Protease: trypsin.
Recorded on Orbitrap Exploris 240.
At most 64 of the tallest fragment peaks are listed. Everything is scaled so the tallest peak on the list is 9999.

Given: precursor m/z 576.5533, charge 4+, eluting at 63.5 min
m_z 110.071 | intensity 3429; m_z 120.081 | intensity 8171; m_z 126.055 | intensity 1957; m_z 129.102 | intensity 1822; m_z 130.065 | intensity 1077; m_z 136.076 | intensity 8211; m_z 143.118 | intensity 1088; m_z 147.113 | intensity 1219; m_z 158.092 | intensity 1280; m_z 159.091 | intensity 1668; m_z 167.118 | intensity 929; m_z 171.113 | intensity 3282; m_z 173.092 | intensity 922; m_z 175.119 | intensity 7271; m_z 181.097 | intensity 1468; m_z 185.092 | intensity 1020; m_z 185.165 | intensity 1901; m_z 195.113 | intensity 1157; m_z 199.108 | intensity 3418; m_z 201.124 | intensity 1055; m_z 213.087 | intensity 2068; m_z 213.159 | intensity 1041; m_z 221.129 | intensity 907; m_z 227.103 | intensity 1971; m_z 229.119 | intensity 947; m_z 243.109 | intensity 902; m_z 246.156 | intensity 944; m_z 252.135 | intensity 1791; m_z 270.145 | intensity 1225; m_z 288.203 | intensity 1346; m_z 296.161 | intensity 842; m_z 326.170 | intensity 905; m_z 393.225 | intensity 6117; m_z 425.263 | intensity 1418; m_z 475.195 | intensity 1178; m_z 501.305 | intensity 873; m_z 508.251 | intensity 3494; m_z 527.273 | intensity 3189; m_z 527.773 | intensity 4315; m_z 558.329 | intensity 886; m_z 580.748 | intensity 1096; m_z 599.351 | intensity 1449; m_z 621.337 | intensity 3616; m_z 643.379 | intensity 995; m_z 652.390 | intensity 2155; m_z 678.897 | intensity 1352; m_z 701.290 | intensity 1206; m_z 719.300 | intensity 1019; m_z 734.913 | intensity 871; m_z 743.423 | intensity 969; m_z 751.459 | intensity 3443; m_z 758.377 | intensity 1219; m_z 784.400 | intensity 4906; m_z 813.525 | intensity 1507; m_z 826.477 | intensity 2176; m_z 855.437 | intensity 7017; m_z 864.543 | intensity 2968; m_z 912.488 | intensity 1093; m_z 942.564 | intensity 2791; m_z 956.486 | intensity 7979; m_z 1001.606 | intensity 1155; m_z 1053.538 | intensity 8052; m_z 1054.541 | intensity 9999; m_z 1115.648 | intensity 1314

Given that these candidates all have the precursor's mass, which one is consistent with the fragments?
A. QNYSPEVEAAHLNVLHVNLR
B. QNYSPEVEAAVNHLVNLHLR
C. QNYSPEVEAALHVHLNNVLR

Select B (QNYSPEVEAAVNHLVNLHLR). Tally of matched b and y ions: 9 for A, 15 for B and 8 for C.

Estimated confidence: 99%
Ion assignments: 110.071 -> imm(H) | 136.076 -> imm(Y) | 158.092 -> y1-NH3 | 175.119 -> y1 | 243.109 -> b2 | 288.203 -> y2 | 326.170 -> int PEV | 425.263 -> y3 | 475.195 -> b4-H2O | 501.305 -> y8++ | 558.329 -> y9++ | 599.351 -> y10-NH3++ | 643.379 -> y11++ | 652.390 -> y5 | 678.897 -> y12++ | 701.290 -> b6-H2O | 719.300 -> b6 | 734.913 -> y13-NH3++ | 743.423 -> y13++ | 751.459 -> y6 | 864.543 -> y7 | 1001.606 -> y8 | 1115.648 -> y9